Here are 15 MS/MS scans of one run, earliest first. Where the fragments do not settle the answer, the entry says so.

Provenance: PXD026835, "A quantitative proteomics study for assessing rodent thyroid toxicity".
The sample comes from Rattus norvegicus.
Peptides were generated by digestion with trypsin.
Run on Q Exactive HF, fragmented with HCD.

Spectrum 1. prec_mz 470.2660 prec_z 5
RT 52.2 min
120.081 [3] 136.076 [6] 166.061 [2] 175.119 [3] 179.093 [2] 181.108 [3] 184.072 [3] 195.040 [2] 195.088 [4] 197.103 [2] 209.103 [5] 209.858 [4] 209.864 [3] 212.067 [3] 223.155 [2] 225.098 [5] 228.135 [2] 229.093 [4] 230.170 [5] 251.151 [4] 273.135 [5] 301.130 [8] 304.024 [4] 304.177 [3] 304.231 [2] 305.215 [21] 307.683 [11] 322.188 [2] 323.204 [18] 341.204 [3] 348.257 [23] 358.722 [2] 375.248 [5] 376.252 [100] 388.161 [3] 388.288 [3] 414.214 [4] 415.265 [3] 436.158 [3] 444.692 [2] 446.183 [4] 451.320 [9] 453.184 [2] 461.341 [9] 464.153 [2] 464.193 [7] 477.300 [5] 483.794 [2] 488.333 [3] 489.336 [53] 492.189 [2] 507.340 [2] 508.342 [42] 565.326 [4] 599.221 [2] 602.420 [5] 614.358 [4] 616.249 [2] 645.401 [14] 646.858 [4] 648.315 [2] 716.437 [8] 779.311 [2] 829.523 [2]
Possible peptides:
1) [TMTpro]-ALLNNSHYYHLAHGK[TMTpro] at M+1 (confidence 0.99)
Chemical formula: C95[13C]14H166N26[15N]4O27
Protein: Dihydrolipoyl dehydrogenase, mitochondrial (Dld, Q6P6R2)
Species: Rattus norvegicus
Assignments:
- Y immonium, 136.076
- int AH-CO, 181.108
- int HG, 195.088
- int SH-CO, 197.103
- int AH, 209.103
- int HL-CO, 223.155
- int SH, 225.098
- int LN, 228.135
- int NN, 229.093
- int HL, 251.151
- int HY-CO, 273.135
- int HY, 301.130
- whole tag, 305.215
- int HLA, 322.188
- y3²⁺, 323.204
- a1, 348.257
- y4²⁺, 358.722
- b1, 376.252
- int SHY, 388.161
- int YHL, 414.214
- y5²⁺, 415.265
- y1, 451.320
- int NNSH, 453.184
- a2, 461.341
- int HYY, 464.193
- y6²⁺, 483.794
- b2, 489.336
- y2, 508.342
- y7²⁺, 565.326
- b3, 602.420
- y3, 645.401
- y8²⁺, 646.858
- y4, 716.437
- y5, 829.523

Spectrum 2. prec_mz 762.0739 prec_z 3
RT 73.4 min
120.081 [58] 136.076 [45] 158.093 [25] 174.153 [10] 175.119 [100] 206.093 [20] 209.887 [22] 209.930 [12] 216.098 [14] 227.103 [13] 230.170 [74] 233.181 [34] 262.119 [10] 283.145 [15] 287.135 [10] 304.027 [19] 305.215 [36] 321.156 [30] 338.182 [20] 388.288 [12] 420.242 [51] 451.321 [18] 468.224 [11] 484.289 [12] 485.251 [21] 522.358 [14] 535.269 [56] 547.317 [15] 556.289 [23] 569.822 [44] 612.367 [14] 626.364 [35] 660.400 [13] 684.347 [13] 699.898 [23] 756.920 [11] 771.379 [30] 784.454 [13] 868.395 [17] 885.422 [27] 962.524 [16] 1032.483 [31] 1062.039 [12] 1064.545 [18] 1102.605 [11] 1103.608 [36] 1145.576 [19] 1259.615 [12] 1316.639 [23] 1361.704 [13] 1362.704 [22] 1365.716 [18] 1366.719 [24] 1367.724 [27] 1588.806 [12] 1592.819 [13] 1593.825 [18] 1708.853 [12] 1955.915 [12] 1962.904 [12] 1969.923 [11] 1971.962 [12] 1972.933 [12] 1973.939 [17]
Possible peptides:
1) [TMTpro]-DDK[TMTpro]GNLFNSQAFYR at M+1 (confidence 0.99)
Chemical formula: C90[13C]14H157N23[15N]4O30
Protein: Bile acid-CoA:amino acid N-acyltransferase (Baat, Q63276)
Species: Rattus norvegicus
Assignments:
- F immonium, 120.081
- Y immonium, 136.076
- y1-NH3, 158.093
- y1, 175.119
- int SQ, 216.098
- int FN, 262.119
- int SQA, 287.135
- whole tag, 305.215
- y2-NH3, 321.156
- y2, 338.182
- b1, 420.242
- y3-NH3, 468.224
- b3²⁺, 484.289
- y3, 485.251
- b2, 535.269
- y4, 556.289
- b5²⁺, 569.822
- b6²⁺, 626.364
- y5, 684.347
- b7²⁺, 699.898
- b8²⁺, 756.920
- y6, 771.379
- y7-NH3, 868.395
- y7, 885.422
- y8, 1032.483
- y9, 1145.576
- y10, 1259.615
- y11, 1316.639

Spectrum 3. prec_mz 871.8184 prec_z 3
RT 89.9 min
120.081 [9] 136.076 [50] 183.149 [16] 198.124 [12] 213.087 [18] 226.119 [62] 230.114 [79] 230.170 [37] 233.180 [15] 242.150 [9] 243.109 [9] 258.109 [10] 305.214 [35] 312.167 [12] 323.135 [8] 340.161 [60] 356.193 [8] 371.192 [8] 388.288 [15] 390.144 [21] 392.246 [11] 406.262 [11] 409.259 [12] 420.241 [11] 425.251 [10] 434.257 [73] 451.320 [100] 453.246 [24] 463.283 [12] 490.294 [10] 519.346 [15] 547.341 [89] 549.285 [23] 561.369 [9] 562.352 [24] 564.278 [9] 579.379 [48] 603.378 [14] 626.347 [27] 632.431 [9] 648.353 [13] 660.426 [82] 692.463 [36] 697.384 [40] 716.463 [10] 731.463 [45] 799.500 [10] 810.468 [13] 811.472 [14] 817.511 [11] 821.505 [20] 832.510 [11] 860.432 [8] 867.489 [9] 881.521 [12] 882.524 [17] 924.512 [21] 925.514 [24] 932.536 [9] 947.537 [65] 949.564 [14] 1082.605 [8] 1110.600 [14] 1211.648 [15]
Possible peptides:
1) [TMTpro]-EIIATDYTPQNLQELQK[TMTpro] at M+1 (confidence 0.90)
2) [TMTpro]-EIIATDYTPQN[Deamidated]LQELQK[TMTpro] (confidence 0.05)
Chemical formula: C104[13C]14H192N24[15N]4O37
Assignments, assuming the first:
- Y immonium, 136.076
- int PQ-CO, 198.124
- int PQ, 226.119
- int QE-CO, 230.114
- int LQ, 242.150
- int QN, 243.109
- int QE, 258.109
- whole tag, 305.214
- int PQN, 340.161
- int QNL, 356.193
- int LQE, 371.192
- a1, 406.262
- b1, 434.257
- y1, 451.320
- int PQNL, 453.246
- a2, 519.346
- b2, 547.341
- y2-H2O, 561.369
- y2-NH3, 562.352
- y2, 579.379
- a3, 632.431
- b3, 660.426
- y3, 692.463
- b4, 731.463
- y4, 821.505
- b5, 832.510
- y5-NH3, 932.536
- b6, 947.537
- y5, 949.564
- a7, 1082.605
- b7, 1110.600
- b8, 1211.648

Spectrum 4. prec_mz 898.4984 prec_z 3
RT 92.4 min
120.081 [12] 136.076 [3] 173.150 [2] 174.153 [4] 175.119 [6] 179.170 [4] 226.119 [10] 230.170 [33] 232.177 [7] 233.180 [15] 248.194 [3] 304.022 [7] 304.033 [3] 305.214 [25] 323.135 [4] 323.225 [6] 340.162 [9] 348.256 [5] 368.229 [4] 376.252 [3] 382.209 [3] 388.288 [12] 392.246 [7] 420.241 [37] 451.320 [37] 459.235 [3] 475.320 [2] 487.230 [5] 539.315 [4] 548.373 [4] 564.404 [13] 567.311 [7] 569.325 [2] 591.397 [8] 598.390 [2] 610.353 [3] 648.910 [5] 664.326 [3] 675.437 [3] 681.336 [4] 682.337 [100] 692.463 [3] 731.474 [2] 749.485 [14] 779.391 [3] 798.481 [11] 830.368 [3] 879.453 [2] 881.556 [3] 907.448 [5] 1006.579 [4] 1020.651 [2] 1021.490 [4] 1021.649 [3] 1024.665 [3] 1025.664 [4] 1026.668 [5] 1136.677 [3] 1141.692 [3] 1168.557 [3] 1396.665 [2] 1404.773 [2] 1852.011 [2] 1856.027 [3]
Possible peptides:
1) [TMTpro]-DFDPQNFLDDK[TMTpro]GQLK[TMTpro] at M+1 (confidence 0.99)
Chemical formula: C103[13C]21H193N23[15N]6O36
Assignments:
- F immonium, 120.081
- int PQ, 226.119
- whole tag, 305.214
- int PQN, 340.162
- a1, 392.246
- b1, 420.241
- y1, 451.320
- int PQNF, 487.230
- a2, 539.315
- y2, 564.404
- b2, 567.311
- y5²⁺, 591.397
- y6²⁺, 648.910
- b3-H2O, 664.326
- y3-NH3, 675.437
- b3, 682.337
- y3, 692.463
- y4-H2O, 731.474
- y4, 749.485
- b4, 779.391
- a5, 879.453
- b5, 907.448
- b6, 1021.490
- b7, 1168.557
- b9, 1396.665

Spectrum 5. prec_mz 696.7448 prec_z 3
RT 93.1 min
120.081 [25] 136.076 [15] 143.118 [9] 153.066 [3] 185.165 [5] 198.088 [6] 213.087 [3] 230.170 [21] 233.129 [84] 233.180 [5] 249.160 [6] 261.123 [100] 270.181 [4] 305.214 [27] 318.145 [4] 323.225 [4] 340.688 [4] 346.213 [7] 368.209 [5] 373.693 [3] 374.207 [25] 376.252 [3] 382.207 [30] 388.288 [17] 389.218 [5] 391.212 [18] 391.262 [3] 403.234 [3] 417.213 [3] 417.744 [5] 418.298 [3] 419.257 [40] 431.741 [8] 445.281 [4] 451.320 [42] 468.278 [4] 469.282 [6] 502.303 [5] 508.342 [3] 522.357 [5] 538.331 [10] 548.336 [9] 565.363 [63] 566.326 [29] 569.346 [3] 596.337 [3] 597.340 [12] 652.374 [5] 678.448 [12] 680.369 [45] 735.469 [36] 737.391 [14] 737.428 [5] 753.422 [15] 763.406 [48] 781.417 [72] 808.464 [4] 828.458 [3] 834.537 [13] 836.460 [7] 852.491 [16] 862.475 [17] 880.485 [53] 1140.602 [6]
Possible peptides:
1) [TMTpro]-NFNTVPYIVGINK[TMTpro] at M+1 (confidence 0.99)
Chemical formula: C85[13C]14H157N19[15N]4O25
Assignments:
- F immonium, 120.081
- Y immonium, 136.076
- int PY-CO, 233.129
- int PY, 261.123
- int IVG, 270.181
- whole tag, 305.214
- int PYI, 374.207
- a1, 391.262
- b1, 419.257
- y1, 451.320
- a2, 538.331
- y2-NH3, 548.336
- y2, 565.363
- b2, 566.326
- a3, 652.374
- y3, 678.448
- b3, 680.369
- y4, 735.469
- a4, 753.422
- b4-H2O, 763.406
- b4, 781.417
- y5, 834.537
- a5, 852.491
- b5-H2O, 862.475
- b5, 880.485
- b7, 1140.602

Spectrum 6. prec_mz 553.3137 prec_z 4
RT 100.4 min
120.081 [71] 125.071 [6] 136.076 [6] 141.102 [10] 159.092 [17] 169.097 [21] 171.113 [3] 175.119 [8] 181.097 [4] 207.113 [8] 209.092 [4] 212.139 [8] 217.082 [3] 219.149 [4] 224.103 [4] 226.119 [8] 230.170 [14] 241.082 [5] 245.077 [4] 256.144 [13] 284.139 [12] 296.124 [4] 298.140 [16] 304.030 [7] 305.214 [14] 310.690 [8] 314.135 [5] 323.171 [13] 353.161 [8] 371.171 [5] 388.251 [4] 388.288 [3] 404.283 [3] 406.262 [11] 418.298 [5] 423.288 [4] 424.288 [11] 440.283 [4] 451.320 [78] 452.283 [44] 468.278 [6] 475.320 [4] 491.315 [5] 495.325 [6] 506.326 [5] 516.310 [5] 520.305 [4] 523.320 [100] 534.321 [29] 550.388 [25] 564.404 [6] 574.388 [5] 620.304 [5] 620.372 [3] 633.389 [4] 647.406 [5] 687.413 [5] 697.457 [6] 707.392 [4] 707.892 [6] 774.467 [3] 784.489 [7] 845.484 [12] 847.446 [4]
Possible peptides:
1) [TMTpro]-FAPPQPAEPWSFVK[TMTpro] at M+1 (confidence 0.99)
Chemical formula: C95[13C]14H159N19[15N]4O25
Assignments:
- F immonium, 120.081
- int AP-CO, 141.102
- W immonium, 159.092
- int AP, 169.097
- int PQ, 226.119
- int PW-CO, 256.144
- int PW, 284.139
- int PAE, 298.140
- whole tag, 305.214
- int PPQ, 323.171
- int PWS-H2O, 353.161
- int PWS, 371.171
- a1, 424.288
- y1, 451.320
- b1, 452.283
- a2, 495.325
- b2, 523.320
- y2, 550.388
- int PPQPAE, 620.304
- b3, 620.372
- y3, 697.457
- y4, 784.489
- b5, 845.484

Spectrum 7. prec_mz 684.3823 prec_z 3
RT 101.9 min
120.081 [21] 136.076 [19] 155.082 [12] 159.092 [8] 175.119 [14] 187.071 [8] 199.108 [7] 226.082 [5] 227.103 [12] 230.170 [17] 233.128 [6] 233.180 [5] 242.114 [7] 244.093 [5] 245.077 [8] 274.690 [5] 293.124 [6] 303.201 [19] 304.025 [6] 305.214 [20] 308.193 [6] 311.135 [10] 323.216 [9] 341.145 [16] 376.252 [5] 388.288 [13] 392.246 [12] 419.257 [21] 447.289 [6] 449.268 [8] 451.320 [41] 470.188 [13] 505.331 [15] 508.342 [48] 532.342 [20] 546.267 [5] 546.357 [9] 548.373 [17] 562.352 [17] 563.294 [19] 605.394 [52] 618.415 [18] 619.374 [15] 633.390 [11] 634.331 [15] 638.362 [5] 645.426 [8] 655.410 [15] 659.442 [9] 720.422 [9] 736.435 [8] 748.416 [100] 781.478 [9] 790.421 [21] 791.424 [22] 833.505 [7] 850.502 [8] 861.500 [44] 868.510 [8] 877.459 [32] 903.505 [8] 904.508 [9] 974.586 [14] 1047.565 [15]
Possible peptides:
1) [TMTpro]-NITDELGVLGVAGPYAR at M+2 (confidence 0.99)
Chemical formula: C85[13C]7H150N22[15N]2O28
Protein: Dimethylglycine dehydrogenase, mitochondrial (Dmgdh, Q63342)
Species: Rattus norvegicus
Assignments:
- Y immonium, 136.076
- y1, 175.119
- whole tag, 305.214
- b1, 419.257
- b2, 532.342
- y5-NH3, 546.267
- y5, 563.294
- a3, 605.394
- b3, 633.390
- y6, 634.331
- a4, 720.422
- b4, 748.416
- y8, 790.421
- y8 M+1, 791.424
- b5, 877.459
- y9, 903.505
- y9 M+1, 904.508
- b7, 1047.565

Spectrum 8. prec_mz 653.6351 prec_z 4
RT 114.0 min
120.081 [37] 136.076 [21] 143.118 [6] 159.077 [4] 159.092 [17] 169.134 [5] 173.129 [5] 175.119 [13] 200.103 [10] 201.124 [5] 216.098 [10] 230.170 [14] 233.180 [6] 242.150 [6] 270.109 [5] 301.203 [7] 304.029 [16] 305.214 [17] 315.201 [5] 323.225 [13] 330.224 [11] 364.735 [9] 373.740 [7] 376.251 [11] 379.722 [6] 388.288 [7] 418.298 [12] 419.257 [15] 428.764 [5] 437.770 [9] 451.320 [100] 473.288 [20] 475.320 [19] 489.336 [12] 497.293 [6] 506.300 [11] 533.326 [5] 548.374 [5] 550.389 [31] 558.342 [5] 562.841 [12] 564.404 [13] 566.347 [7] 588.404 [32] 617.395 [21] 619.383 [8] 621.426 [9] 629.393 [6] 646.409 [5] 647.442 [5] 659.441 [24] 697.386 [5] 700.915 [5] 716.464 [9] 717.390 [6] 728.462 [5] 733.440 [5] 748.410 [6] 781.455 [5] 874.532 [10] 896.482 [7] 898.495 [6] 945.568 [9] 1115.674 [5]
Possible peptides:
1) [TMTpro]-AQGLISHIIYAQTLVMDK[TMTpro] at M+2 (confidence 0.98)
Chemical formula: C106[13C]14H199N25[15N]4O32S
Protein: Glycine N-acyltransferase-like protein (Glyatl1, B1H250)
Species: Rattus norvegicus
Assignments:
- Y immonium, 136.076
- whole tag, 305.214
- b1, 376.251
- y1, 451.320
- b7-H2O²⁺, 497.293
- b7²⁺, 506.300
- b8²⁺, 562.841
- y2, 566.347
- b9²⁺, 619.383
- y3, 697.386
- b10²⁺, 700.915
- b6, 874.532

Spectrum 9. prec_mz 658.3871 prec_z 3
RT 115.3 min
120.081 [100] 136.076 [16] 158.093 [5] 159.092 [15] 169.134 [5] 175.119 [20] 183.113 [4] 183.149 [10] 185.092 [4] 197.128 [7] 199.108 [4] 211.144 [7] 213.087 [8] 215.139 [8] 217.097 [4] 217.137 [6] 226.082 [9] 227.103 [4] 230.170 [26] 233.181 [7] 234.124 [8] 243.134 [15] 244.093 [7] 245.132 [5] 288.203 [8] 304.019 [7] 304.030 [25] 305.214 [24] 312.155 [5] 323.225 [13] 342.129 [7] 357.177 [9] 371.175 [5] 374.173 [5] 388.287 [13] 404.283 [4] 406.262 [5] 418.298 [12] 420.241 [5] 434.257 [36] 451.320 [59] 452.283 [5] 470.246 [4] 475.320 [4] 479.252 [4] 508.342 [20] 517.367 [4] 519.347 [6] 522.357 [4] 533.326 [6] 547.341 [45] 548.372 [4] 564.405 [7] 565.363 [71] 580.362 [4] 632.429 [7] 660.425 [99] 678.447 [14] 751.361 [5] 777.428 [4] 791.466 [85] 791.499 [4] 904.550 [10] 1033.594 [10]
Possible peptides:
1) [TMTpro]-ELLMLENFIGGK[TMTpro] at M+1 (confidence 0.99)
Chemical formula: C78[13C]14H152N16[15N]4O24S
Assignments:
- F immonium, 120.081
- int LE-CO, 215.139
- int LM-CO, 217.137
- int EN-H2O, 226.082
- int LE, 243.134
- int EN, 244.093
- int LM, 245.132
- whole tag, 305.214
- int LEN, 357.177
- int MLE, 374.173
- a1, 406.262
- b1, 434.257
- y1, 451.320
- y2, 508.342
- a2, 519.347
- b2, 547.341
- y3, 565.363
- a3, 632.429
- b3, 660.425
- y4, 678.447
- b4, 791.466
- b5, 904.550
- b6, 1033.594

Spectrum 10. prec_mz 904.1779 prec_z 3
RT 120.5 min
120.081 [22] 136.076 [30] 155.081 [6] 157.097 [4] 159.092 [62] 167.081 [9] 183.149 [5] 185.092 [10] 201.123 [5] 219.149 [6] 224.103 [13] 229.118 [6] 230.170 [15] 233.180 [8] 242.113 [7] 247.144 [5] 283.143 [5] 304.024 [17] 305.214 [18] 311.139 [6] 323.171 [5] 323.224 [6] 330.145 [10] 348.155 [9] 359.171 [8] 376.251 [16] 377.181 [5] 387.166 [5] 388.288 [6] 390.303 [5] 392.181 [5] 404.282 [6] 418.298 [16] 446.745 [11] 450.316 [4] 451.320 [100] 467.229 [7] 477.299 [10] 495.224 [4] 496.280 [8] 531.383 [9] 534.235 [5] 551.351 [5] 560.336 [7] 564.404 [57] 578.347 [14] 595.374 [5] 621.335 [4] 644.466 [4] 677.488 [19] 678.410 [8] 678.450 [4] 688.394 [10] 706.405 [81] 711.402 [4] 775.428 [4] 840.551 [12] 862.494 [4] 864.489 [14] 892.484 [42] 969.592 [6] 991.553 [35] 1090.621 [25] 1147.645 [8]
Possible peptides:
1) [TMTpro]-ATTQWVVGPSYFVEYLIK[TMTpro] at M+1 (confidence 0.99)
Chemical formula: C118[13C]14H199N23[15N]4O33
Protein: Fetuin-B (Fetub, Q9QX79)
Species: Rattus norvegicus
Assignments:
- F immonium, 120.081
- Y immonium, 136.076
- int GP, 155.081
- int VG, 157.097
- W immonium, 159.092
- int PS-H2O, 167.081
- int PS, 185.092
- int VE-CO, 201.123
- int FV-CO, 219.149
- int GPS-H2O, 224.103
- int VE, 229.118
- int GPS, 242.113
- int FV, 247.144
- int YF-CO, 283.143
- whole tag, 305.214
- int YF, 311.139
- int PSY-H2O, 330.145
- int PSY, 348.155
- b1, 376.251
- int VEY, 392.181
- y1, 451.320
- b2, 477.299
- int PSYF, 495.224
- b3-H2O, 560.336
- y2, 564.404
- b3, 578.347
- y3, 677.488
- a4, 678.410
- b4-H2O, 688.394
- b4, 706.405
- y4, 840.551
- a5, 864.489
- b5, 892.484
- y5, 969.592
- b6, 991.553
- b7, 1090.621
- b8, 1147.645

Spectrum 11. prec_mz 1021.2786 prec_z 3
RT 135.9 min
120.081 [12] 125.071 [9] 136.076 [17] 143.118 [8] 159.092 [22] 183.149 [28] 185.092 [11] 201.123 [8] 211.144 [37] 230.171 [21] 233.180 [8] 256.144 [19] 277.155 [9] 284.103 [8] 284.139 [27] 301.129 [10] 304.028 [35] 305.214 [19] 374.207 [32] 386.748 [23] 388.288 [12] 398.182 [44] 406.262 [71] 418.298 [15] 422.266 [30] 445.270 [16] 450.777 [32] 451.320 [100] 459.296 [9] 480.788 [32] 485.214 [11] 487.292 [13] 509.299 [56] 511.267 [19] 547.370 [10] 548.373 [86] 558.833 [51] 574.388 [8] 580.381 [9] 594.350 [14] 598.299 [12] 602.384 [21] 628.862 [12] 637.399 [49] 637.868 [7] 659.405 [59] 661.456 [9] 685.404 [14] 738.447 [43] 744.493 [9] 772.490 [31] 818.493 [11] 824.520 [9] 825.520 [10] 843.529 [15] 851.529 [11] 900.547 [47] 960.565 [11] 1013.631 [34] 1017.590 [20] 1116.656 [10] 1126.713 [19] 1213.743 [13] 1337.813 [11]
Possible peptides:
1) [TMTpro]-TPVGIAGLISPWNLPLYLLTWK[TMTpro] at M+1 (confidence 0.99)
Chemical formula: C137[13C]14H236N28[15N]4O34
Assignments:
- Y immonium, 136.076
- W immonium, 159.092
- whole tag, 305.214
- int PLY, 374.207
- int PWN, 398.182
- b1, 406.262
- y1, 451.320
- int SPWN, 485.214
- int LPLY, 487.292
- int PWNL, 511.267
- a3, 574.388
- b3, 602.384
- y2, 637.399
- b4, 659.405
- y3, 738.447
- a5, 744.493
- b5, 772.490
- b6-H2O, 825.520
- b6, 843.529
- y4, 851.529
- b7, 900.547
- b8, 1013.631
- b9, 1126.713
- b10, 1213.743
- y8, 1337.813

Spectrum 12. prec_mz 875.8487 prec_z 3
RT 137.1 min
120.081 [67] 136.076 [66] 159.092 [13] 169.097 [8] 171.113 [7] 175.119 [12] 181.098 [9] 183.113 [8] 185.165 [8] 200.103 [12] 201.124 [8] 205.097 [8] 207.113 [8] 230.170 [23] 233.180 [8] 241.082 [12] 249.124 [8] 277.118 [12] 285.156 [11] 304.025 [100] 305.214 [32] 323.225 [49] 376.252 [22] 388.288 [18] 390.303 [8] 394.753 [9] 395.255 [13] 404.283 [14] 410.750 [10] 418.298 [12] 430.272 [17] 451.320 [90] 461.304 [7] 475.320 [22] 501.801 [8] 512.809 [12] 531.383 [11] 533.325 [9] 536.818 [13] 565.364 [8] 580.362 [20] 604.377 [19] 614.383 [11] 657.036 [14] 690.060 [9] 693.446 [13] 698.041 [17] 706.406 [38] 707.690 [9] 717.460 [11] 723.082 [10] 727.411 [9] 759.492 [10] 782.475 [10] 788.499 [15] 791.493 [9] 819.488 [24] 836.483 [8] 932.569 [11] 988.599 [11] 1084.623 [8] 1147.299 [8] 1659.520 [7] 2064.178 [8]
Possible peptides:
1) [TMTpro]-AVSSGILSALGN[Deamidated]LLAQMIEK[TMTpro] at M+1 (confidence 0.50)
2) [TMTpro]-AVSSGILSALGNLLAQMIEK[TMTpro] at M+2 (confidence 0.30)
3) [TMTpro]-AVSSGILSALGNLLAQ[Deamidated]MIEK[TMTpro] at M+1 (confidence 0.10)
Assignments, assuming the first:
- whole tag, 305.214
- b1, 376.252
- y1, 451.320
- b2, 475.320
- y2, 580.362
- y3, 693.446
- b5, 706.406
- a6, 791.493
- b6, 819.488
- b7, 932.569

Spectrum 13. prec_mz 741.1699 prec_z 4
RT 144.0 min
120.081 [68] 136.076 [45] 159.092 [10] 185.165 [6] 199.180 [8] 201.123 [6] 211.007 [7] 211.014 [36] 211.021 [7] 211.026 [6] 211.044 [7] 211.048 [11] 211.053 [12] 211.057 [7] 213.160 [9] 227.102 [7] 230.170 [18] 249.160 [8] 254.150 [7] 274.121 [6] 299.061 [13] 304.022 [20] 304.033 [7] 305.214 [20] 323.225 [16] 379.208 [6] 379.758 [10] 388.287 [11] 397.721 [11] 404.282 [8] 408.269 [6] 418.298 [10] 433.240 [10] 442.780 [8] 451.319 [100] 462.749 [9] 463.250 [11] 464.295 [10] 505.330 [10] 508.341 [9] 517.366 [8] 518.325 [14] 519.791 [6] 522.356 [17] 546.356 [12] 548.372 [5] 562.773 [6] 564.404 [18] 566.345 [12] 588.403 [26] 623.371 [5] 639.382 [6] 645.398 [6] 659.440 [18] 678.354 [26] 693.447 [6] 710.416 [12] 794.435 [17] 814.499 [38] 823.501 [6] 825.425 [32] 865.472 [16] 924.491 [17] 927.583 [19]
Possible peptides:
1) [TMTpro]-NVFEALSELIILTASHC[Carbamidomethyl]LHGK[TMTpro] at M+1 (confidence 0.90)
Chemical formula: C121[13C]14H220N30[15N]4O37S
Protein: Lanosterol 14-alpha demethylase (Cyp51a1, Q64654)
Species: Rattus norvegicus
Assignments:
- F immonium, 120.081
- whole tag, 305.214
- y1, 451.319
- y2, 508.341
- b2, 518.325
- y3, 645.398
- b4, 794.435
- b5, 865.472

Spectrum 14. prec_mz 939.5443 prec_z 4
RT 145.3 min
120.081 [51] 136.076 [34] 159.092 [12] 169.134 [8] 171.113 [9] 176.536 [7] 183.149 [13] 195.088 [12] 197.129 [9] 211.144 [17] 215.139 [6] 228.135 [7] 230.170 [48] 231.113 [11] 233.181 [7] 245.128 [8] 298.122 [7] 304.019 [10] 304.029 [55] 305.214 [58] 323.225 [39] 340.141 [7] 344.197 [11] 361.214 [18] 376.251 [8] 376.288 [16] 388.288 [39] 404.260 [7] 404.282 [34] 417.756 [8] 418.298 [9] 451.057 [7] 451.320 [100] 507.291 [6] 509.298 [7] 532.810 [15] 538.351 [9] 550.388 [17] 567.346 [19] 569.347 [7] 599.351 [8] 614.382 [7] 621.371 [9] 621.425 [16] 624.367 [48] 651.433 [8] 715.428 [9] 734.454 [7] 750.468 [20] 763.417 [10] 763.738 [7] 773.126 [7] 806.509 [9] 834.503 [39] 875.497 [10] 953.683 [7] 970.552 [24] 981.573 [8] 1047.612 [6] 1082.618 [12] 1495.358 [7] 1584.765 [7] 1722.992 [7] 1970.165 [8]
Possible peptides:
1) [TMTpro]-VYGPIFTLYLGMK[TMTpro]PFVVLHGYEAVK[TMTpro] at M+1 (confidence 0.90)
Chemical formula: C164[13C]21H284N32[15N]6O41S
Protein: Cytochrome P450 2C11 (Cyp2c11, P08683)
Species: Rattus norvegicus
Assignments:
- F immonium, 120.081
- Y immonium, 136.076
- int LG, 171.113
- int PI-CO, 183.149
- int HG, 195.088
- int TL-H2O, 197.129
- int PI, 211.144
- int TL, 215.139
- int PF, 245.128
- whole tag, 305.214
- int PFV, 344.197
- a1, 376.288
- b1, 404.282
- y1, 451.320
- y2, 550.388
- b2, 567.346
- int GMK[TMTpro], 621.371
- y3, 621.425
- b3, 624.367
- int LGMK[TMTpro], 734.454
- y4, 750.468
- a5, 806.509
- b5, 834.503
- y6, 970.552
- b6, 981.573
- b7, 1082.618

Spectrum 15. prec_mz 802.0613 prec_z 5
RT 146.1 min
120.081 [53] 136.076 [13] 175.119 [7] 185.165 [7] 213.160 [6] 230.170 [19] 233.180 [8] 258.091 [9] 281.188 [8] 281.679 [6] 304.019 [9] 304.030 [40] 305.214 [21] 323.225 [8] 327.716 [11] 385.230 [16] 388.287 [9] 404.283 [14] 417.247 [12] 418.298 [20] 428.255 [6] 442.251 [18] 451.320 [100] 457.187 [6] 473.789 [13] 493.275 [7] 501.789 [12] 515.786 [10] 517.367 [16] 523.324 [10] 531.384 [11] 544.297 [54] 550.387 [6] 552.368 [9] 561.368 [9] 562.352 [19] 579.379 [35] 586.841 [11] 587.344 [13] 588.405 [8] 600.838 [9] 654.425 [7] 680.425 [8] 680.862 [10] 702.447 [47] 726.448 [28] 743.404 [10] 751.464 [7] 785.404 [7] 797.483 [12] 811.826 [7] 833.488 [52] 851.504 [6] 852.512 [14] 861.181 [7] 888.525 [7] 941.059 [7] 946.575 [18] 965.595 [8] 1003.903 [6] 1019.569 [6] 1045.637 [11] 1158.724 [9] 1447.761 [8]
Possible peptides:
1) [TMTpro]-LLGNMIVIVLGHHLGK[TMTpro]EFTPC[Carbamidomethyl]AQAAFQK[TMTpro] at M+1 (confidence 0.98)
Chemical formula: C165[13C]21H301N41[15N]6O45S2
Assignments:
- F immonium, 120.081
- int IV-CO, 185.165
- int IV, 213.160
- int PC[Carbamidomethyl], 258.091
- y2-NH3²⁺, 281.679
- whole tag, 305.214
- b1, 418.298
- y1, 451.320
- int PC[Carbamidomethyl]AQ, 457.187
- b2, 531.384
- y2-H2O, 561.368
- y2-NH3, 562.352
- y2, 579.379
- b3, 588.405
- b4, 702.447
- y3, 726.448
- y4, 797.483
- b17³⁺, 811.826
- b5, 833.488
- b13²⁺, 851.504
- b6, 946.575
- b22³⁺, 1003.903
- b7, 1045.637
- b8, 1158.724